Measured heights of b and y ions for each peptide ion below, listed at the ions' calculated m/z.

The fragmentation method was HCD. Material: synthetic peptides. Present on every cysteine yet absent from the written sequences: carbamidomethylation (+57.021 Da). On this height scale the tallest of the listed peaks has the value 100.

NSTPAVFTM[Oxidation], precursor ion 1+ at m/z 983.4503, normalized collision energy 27
166.053 [10][y1] 202.082 [5][b2]
267.101 [19][y2] 303.130 [6][b3]
414.169 [29][y3] 471.220 [12][b5]
513.238 [15][y4] 570.288 [19][b6]
681.328 [100][y6] 717.357 [10][b7]
782.375 [12][y7] 818.404 [4][b8]
869.407 [1][y8]

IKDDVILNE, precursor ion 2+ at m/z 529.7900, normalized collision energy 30
148.060 [43][y1] 242.186 [10][b2]
262.103 [86][y2] 342.700 [3][b6(2+)]
357.213 [5][b3] 375.187 [20][y3]
472.240 [15][b4] 473.248 [1][y8(2+)]
488.271 [8][y4] 571.309 [54][b5]
684.393 [100][b6] 797.477 [41][b7]
911.520 [11][b8] 945.489 [5][y8]

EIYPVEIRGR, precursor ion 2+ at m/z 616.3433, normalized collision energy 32
175.119 [20][y1] 232.140 [9][y2]
243.134 [48][b2] 315.688 [1][y5(2+)]
388.242 [1][y3] 406.197 [3][b3]
413.748 [100][y7(2+)] 495.280 [91][y8(2+)]
501.326 [16][y4] 551.822 [27][y9(2+)]
630.368 [7][y5] 729.437 [8][y6]
731.361 [2][b6] 826.489 [75][y7]
989.553 [18][y8] 1000.546 [2][b8]
1057.568 [4][b9]

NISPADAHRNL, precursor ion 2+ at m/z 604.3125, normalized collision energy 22
228.134 [54][b2] 315.166 [22][b3]
402.246 [4][y3] 447.233 [40][y8(2+)]
481.744 [6][b9(2+)] 483.256 [2][b5]
490.749 [100][y9(2+)] 538.765 [7][b10(2+)]
539.305 [6][y4] 547.291 [6][y10(2+)]
610.342 [8][y5] 725.369 [4][y6]
796.406 [2][y7] 893.459 [76][y8]
962.480 [4][b9] 980.491 [63][y9]

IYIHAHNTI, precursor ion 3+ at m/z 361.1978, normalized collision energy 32
132.102 [100][y1] 233.150 [46][y2]
277.155 [69][b2] 346.677 [33][y6(2+)]
368.200 [17][b6(2+)] 403.219 [13][y7(2+)]
484.251 [49][y4] 555.289 [27][y5]
598.335 [20][b5] 692.347 [50][y6]
735.394 [20][b6]

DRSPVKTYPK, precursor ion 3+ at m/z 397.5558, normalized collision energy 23
147.113 [18][y1] 228.614 [5][b4(2+)]
244.166 [37][y2] 254.642 [3][y4(2+)]
272.135 [4][b2] 318.689 [23][y5(2+)]
359.167 [18][b3] 392.719 [17][b7(2+)]
407.229 [11][y3] 416.750 [3][y7(2+)]
456.220 [6][b4] 474.251 [48][b8(2+)]
508.277 [61][y4] 522.777 [28][b9(2+)]
555.289 [100][b5] 636.372 [47][y5]
683.383 [14][b6] 947.495 [3][b8]

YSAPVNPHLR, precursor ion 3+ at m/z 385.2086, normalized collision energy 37
175.119 [35][y1] 213.135 [11][y3(2+)]
251.103 [7][b2] 261.661 [14][y4(2+)]
288.203 [21][y2] 318.682 [5][y5(2+)]
368.217 [2][y6(2+)] 416.743 [5][y7(2+)]
425.262 [17][y3] 522.315 [100][y4]
636.358 [67][y5] 735.426 [34][y6]
832.479 [17][y7]

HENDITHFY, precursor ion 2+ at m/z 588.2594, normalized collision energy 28
182.081 [3][y1] 267.109 [25][b2]
329.150 [27][y2] 381.152 [2][b3]
424.188 [100][b7(2+)] 466.208 [16][y3]
496.179 [14][b4] 497.723 [46][b8(2+)]
567.256 [7][y4] 609.263 [11][b5]
680.340 [5][y5] 710.310 [36][b6]
795.367 [2][y6] 847.369 [21][b7]
909.410 [16][y7] 1038.453 [15][y8]

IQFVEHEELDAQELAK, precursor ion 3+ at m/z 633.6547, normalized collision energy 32
147.113 [15][y1] 218.150 [20][y2]
242.150 [45][b2] 330.190 [1][y6(2+)]
331.234 [12][y3] 389.218 [5][b3]
460.277 [9][y4] 588.335 [5][y5]
620.796 [1][b10(2+)] 641.817 [41][y11(2+)]
656.314 [1][b11(2+)] 659.372 [20][y6]
706.339 [19][y12(2+)] 755.873 [19][y13(2+)]
774.399 [23][y7] 829.407 [100][y14(2+)]
887.483 [14][y8] 893.436 [16][y15(2+)]
1012.473 [3][b8] 1016.526 [18][y9]
1145.568 [20][y10] 1282.627 [9][y11]
1411.670 [6][y12]